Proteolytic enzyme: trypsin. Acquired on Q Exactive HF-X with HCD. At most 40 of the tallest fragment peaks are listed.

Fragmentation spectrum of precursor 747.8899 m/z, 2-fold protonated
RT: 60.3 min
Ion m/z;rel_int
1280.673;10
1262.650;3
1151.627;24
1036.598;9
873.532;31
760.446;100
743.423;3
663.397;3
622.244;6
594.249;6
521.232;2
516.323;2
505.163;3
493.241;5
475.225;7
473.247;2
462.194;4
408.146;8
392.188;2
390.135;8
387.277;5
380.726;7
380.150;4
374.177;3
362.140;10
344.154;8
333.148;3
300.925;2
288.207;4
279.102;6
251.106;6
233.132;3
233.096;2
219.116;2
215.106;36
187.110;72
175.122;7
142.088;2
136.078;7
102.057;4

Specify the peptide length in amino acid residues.
Length: 12 residues.

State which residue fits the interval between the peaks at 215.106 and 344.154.
The separation is 129.048, consistent with glutamate (E) at residue mass 129.043.

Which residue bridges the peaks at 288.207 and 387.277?
A gap of 99.070 fits valine (V), residue mass 99.068.

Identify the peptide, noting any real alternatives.
1. DVEN(deam)YIPFEVLR (prob. 99%)

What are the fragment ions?
* 102.057 = Imm-E
* 136.078 = Imm-Y
* 175.122 = y1
* 187.110 = a2
* 215.106 = b2
* 251.106 = int. N(deam)Y-CO
* 279.102 = int. N(deam)Y
* 288.207 = y2
* 344.154 = b3
* 374.177 = int. PFE
* 380.726 = y6++
* 387.277 = y3
* 390.135 = int. EN(deam)Y-H2O
* 392.188 = int. N(deam)YI
* 408.146 = int. EN(deam)Y
* 473.247 = int. PFEV
* 516.323 = y4
* 521.232 = int. EN(deam)YI
* 594.249 = a5
* 622.244 = b5
* 663.397 = y5
* 743.423 = y6-NH3
* 760.446 = y6
* 873.532 = y7
* 1036.598 = y8
* 1151.627 = y9
* 1262.650 = y10-H2O
* 1280.673 = y10

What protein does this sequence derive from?
Small ribosomal subunit protein uS9 (rpsI, A0A1D2KUU8, Brochothrix thermosphacta), residues 34 to 45.